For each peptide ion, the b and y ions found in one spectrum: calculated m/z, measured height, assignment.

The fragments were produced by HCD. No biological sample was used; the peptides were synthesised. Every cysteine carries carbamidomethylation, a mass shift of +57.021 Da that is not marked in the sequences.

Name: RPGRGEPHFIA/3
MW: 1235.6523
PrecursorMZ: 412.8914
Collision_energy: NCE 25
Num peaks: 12
203.139 6 y2
234.146 1 b4²⁺
327.178 4 b6²⁺
350.207 1 y3
375.704 1 b7²⁺
444.233 100 b8²⁺
487.266 1 y4
517.768 69 b9²⁺
540.783 1 y10²⁺
574.310 2 b10²⁺
584.319 1 y5
653.348 1 b6

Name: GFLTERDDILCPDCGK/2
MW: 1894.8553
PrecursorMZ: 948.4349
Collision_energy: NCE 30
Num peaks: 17
147.113 4 y1
204.134 10 y2
364.165 45 y3
576.245 100 y5
674.803 4 y11²⁺
736.275 35 y6
789.848 3 y13²⁺
819.400 4 b7
849.359 14 y7
919.924 4 y15²⁺
934.427 32 b8
962.443 14 y8
1047.510 17 b9
1077.470 4 y9
1160.595 49 b10
1320.625 67 b11
1532.705 29 b13

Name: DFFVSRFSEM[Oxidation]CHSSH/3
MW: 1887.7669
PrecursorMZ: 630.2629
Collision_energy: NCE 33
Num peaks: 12
156.077 100 y1
234.104 1 y4²⁺
243.109 16 y2
263.103 24 b2
314.119 1 y5²⁺
330.141 8 y3
410.171 4 b3
467.200 4 y4
627.230 2 y5
690.775 10 y11²⁺
740.309 12 y12²⁺
813.843 17 y13²⁺

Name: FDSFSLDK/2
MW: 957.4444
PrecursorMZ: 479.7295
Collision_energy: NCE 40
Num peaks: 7
147.113 100 y1
262.140 60 y2
263.103 89 b2
305.166 4 y5²⁺
350.135 18 b3
462.256 54 y4
609.324 41 y5

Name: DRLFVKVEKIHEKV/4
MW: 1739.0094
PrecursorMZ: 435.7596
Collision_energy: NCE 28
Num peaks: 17
118.086 100 y1
246.181 42 y2
256.645 24 y4²⁺
313.187 14 y5²⁺
370.561 19 y9³⁺
385.219 24 b3
441.756 21 y7²⁺
491.290 68 y8²⁺
498.952 19 b12³⁺
512.283 18 y4
532.288 78 b4
541.651 53 b13³⁺
555.338 78 y9²⁺
558.332 52 b9²⁺
604.872 18 y10²⁺
631.356 69 b5
759.451 14 b6

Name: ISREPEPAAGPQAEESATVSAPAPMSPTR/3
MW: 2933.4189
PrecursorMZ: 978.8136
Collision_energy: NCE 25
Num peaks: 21
373.219 6 y3
652.833 6 b13²⁺
688.345 17 y6
712.362 6 b6
717.355 7 b14²⁺
759.382 6 y7
856.435 100 y8
860.910 7 b17²⁺
911.434 18 b18²⁺
915.439 10 y18²⁺
927.472 21 y9
951.489 20 b9
960.969 29 b19²⁺
1008.511 7 b10
1014.504 60 y10
1040.003 16 b21²⁺
1112.039 8 y23²⁺
1113.572 12 y11
1214.620 7 y12
1225.087 6 y25²⁺
1701.811 7 y17

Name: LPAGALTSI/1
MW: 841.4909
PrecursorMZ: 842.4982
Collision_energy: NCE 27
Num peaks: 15
132.102 1 y1
211.144 8 b2
219.134 3 y2
282.181 5 b3
320.182 7 y3
339.203 9 b4
410.240 100 b5
433.266 3 y4
504.303 1 y5
523.324 69 b6
561.324 5 y6
624.372 31 b7
632.361 3 y7
711.404 20 b8
729.414 35 y8

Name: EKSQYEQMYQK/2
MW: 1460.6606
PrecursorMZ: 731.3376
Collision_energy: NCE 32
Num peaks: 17
147.113 33 y1
258.145 61 b2
275.171 30 y2
345.177 17 b3
438.235 43 y3
473.235 7 b4
569.275 30 y4
666.816 23 y10²⁺
697.334 22 y5
826.376 35 y6
893.400 6 b7
989.440 67 y7
1024.440 9 b8
1117.498 14 y8
1187.504 22 b9
1204.530 100 y9
1315.562 4 b10

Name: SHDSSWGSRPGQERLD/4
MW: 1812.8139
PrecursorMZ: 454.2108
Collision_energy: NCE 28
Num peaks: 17
134.045 1 y1
225.098 9 b2
247.129 1 y2
340.125 5 b3
350.638 2 b6²⁺
372.191 1 y10³⁺
403.230 1 y3
407.706 1 y7²⁺
427.157 4 b4
485.757 2 y8²⁺
514.189 9 b5
529.273 9 y9²⁺
532.273 2 y4
557.784 100 y10²⁺
650.823 12 y11²⁺
660.331 1 y5
814.405 4 y7

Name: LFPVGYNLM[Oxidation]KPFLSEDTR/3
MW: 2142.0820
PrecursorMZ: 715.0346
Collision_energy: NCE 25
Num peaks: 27
175.119 1 y1
261.160 21 b2
276.167 30 y2
358.213 2 b3
391.194 1 y3
457.281 1 b4
482.740 6 y8²⁺
514.302 1 b5
520.236 1 y4
546.788 2 y9²⁺
607.268 6 y5
620.306 3 y10²⁺
638.842 1 b11²⁺
676.848 2 y11²⁺
720.352 3 y6
733.869 7 y12²⁺
815.401 6 y13²⁺
843.911 48 y14²⁺
867.421 2 y7
893.446 16 y15²⁺
934.469 1 b16²⁺
941.972 100 y16²⁺
964.473 16 y8
1015.506 2 y17²⁺
1092.568 2 y9
1239.604 1 y10
1466.731 1 y12

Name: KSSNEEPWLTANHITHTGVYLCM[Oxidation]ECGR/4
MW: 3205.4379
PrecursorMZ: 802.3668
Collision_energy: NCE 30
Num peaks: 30
175.119 25 y1
392.171 24 y3
414.643 41 y6²⁺
471.186 11 y7²⁺
479.717 8 b8²⁺
521.214 30 y4
546.252 8 b5
552.717 11 y8²⁺
586.783 7 b10²⁺
668.249 38 y5
668.657 68 b18³⁺
675.294 62 b6
701.680 61 b19³⁺
747.852 10 b13²⁺
750.347 20 y19³⁺
756.034 38 b20³⁺
828.280 100 y6
854.918 11 b15²⁺
923.448 25 b16²⁺
941.364 66 y7
958.427 61 b8
973.971 10 b17²⁺
1002.482 28 b18²⁺
1017.951 20 y17²⁺
1052.016 34 b19²⁺
1068.475 27 y18²⁺
1071.510 21 b9
1104.427 44 y8
1133.548 27 b20²⁺
1260.517 12 y10

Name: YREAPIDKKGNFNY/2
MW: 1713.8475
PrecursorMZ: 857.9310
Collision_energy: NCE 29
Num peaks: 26
296.124 8 y2
320.172 9 b2
443.193 7 y3
449.214 11 b3
520.251 27 b4
551.306 13 b9²⁺
579.817 9 b10²⁺
614.257 3 y5
617.304 2 b5
636.838 24 b11²⁺
710.373 67 b12²⁺
730.388 22 b6
742.352 26 y6
767.394 73 b13²⁺
776.399 45 y13²⁺
845.415 100 b7
870.447 43 y7
973.510 32 b8
985.474 7 y8
1101.605 35 b9
1158.627 6 b10
1195.611 9 y10
1266.648 4 y11
1272.670 6 b11
1395.690 4 y12
1419.738 2 b12

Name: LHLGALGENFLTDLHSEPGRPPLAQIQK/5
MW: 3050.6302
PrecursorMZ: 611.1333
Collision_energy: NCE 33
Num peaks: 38
147.113 24 y1
251.150 40 b2
275.171 10 y2
331.703 3 b7²⁺
364.234 17 b3
388.255 5 y3
396.224 3 b8²⁺
421.256 8 b4
447.774 3 y8²⁺
453.246 5 b9²⁺
492.293 62 b5
519.955 26 y14³⁺
526.780 5 b10²⁺
557.649 23 y15³⁺
583.322 3 b11²⁺
587.351 5 y5
595.992 18 y16³⁺
602.862 40 y11²⁺
605.377 44 b6
629.674 100 y17³⁺
662.398 34 b7
667.369 85 y18³⁺
667.383 85 y12²⁺
710.899 47 y13²⁺
716.392 25 y19³⁺
754.406 16 y20³⁺
779.428 29 y14²⁺
791.441 28 b8
816.427 7 y22³⁺
816.431 7 b15²⁺
822.436 7 b23³⁺
835.970 7 y15²⁺
893.484 11 y16²⁺
894.541 10 y8
905.484 24 b9
944.008 14 y17²⁺
1000.550 6 y18²⁺
1052.552 6 b10